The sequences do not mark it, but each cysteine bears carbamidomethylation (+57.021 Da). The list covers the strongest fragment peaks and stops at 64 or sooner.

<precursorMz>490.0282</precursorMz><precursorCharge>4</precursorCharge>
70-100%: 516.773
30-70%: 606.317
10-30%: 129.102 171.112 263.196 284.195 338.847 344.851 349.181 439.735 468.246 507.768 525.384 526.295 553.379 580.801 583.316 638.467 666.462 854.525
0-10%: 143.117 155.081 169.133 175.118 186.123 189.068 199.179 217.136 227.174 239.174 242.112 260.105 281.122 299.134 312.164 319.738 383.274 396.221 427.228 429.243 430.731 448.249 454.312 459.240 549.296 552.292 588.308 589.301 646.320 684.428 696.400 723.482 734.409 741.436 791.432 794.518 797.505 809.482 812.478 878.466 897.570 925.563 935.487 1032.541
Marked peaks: internal AV-CO = 143.12; internal PG = 155.08; internal AV = 171.11; y1 = 175.12; internal GK = 186.12; internal MG = 189.07; a2 = 199.18; b2 = 227.17; internal PGS = 242.11; internal MGA = 260.11; internal AVI = 284.20; internal PGSG = 299.13; y11+++ = 344.85; y3 = 349.18; b3 = 383.27; y8++ = 396.22; internal PGSGK = 427.23; y9-H2O++ = 430.73; y9++ = 439.74; y4 = 448.25; b4 = 454.31; y10-H2O++ = 459.24; y10++ = 468.25; y11-H2O++ = 507.77; y11++ = 516.77; a5 = 525.38; y5 = 549.30; y12++ = 552.29; b5 = 553.38; y13++ = 580.80; y6-H2O = 588.31; y6 = 606.32; a6 = 638.47; y14++ = 646.32; b6 = 666.46; y7 = 734.41; y8 = 791.43; b7 = 797.51; b8 = 854.53; y9 = 878.47; a9 = 897.57; b9 = 925.56; y10 = 935.49; y11 = 1032.54
Proposed peptide: LLRAVIMGAPGSGKGTVSSR
How sure: almost certain, 99%
Modified residues: none
Chemical formula: C83H149N27O25S
Monoisotopic mass: 1956.0939 Da
Bond coverage: 17 of 19
Protein: GTP:AMP phosphotransferase AK3, mitochondrial (AK3, Q9UIJ7)
Location: 7-26
Species: Homo sapiens
Order not fixed by the main ion series: none

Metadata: Source species: Homo sapiens. Proteolysis was carried out with trypsin. Fragmentation was done with HCD.